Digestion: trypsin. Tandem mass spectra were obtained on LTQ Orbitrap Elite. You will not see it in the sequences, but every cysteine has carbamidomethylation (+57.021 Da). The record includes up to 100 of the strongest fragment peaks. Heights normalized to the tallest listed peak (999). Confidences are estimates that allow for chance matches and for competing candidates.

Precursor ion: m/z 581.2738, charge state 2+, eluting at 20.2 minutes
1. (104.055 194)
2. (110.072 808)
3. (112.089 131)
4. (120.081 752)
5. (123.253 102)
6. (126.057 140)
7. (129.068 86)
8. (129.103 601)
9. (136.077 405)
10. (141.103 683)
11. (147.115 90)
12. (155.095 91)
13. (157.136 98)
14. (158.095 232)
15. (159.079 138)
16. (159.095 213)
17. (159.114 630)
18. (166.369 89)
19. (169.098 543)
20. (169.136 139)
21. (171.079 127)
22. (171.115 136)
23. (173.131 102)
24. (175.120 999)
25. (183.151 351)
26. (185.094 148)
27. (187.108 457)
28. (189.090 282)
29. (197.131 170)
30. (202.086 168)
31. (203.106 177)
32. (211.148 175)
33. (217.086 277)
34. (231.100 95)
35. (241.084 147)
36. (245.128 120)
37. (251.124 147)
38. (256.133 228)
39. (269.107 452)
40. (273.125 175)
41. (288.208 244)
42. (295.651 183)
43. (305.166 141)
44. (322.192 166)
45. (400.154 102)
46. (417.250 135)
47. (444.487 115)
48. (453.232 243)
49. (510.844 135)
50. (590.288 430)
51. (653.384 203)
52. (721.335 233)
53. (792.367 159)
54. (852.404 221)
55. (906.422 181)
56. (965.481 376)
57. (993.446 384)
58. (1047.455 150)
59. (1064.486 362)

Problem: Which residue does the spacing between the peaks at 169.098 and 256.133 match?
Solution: The gap amounts to 87.035; the matching residue is serine (S) at residue mass 87.032.

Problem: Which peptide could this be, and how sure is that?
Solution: PASNAMHMFR
Probability correct: 99%
Alternatives: nothing close

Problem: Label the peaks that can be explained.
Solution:
104.055 → imm. M
110.072 → imm. H
112.089 → imm. R-NH3
120.081 → imm. F
141.103 → a2
158.095 → y1-NH3
159.079 → int AS
169.098 → b2
175.120 → y1
202.086 → int SN
256.133 → b3
269.107 → int MH
305.166 → y2-NH3
322.192 → y2
400.154 → int MHM
453.232 → y3
590.288 → y4
721.335 → y5
792.367 → y6
906.422 → y7
993.446 → y8
1047.455 → y9-NH3
1064.486 → y9

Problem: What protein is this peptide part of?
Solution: Sodium/glucose cotransporter 4 (CSKR_113533, A0A8T1M823, Clonorchis sinensis), residues 261 to 270 (shared; other genes: 1).